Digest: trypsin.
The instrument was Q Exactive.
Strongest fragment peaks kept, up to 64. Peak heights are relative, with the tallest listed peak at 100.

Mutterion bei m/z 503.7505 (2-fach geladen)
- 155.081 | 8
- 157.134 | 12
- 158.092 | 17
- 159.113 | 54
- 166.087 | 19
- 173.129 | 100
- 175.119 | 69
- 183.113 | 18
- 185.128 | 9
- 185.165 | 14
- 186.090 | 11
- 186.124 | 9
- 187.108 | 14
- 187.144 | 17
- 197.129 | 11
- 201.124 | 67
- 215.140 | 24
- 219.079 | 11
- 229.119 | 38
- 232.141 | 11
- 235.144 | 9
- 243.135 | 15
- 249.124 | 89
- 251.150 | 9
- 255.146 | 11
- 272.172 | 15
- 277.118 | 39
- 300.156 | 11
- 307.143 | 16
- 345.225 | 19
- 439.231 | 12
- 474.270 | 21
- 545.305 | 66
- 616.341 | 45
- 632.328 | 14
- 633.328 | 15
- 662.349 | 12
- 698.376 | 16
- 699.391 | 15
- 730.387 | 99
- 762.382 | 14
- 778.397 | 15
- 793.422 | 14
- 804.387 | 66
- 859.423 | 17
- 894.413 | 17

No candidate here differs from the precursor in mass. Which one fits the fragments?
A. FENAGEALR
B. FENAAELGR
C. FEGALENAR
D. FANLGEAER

B. Count of matched b and y ions: 6 for A, 9 for B, 4 for C and 2 for D.

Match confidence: 0.99
Interpreted peaks: [(158.092, "y1-17"), (175.119, "y1"), (215.140, "EL-28 internal"), (232.141, "y2"), (243.135, "EL internal"), (249.124, "a2"), (277.118, "b2"), (300.156, "ELG internal"), (345.225, "y3"), (474.270, "y4"), (545.305, "y5"), (616.341, "y6"), (730.387, "y7"), (859.423, "y8")]